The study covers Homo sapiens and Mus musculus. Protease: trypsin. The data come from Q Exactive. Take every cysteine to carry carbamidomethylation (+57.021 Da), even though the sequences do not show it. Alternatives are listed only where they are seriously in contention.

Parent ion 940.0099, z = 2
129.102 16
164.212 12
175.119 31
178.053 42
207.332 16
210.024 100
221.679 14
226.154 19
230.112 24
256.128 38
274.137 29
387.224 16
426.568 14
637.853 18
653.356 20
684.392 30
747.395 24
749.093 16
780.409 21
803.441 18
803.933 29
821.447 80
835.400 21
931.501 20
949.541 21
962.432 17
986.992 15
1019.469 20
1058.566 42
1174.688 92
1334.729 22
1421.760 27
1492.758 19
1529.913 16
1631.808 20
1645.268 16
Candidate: SSVLASCPKKPVSSYLR
Assignment confidence: 0.99
Modifications: only the fixed ones
Precursor mass error: +1.0 ppm
Share of listed intensity explained: 46%
Cleavages seen: 8 of 16
Protein: Transcription factor A, mitochondrial (TFAM, Q00059)
Protein positions: 43-59
Order not shown by the fragments: S1-V3, P8-K9, P11-L16
Annotated peaks: 175.119 y1+ | 226.154 internal-PK | 256.128 b3-H2O+ | 274.137 b3+ | 387.224 b4+ | 803.441 y14++ | 821.447 y7+ | 931.501 precursor-NH3++ | 949.541 y8+ | 1058.566 b10+ | 1174.688 y10+ | 1334.729 y11+ | 1421.760 y12+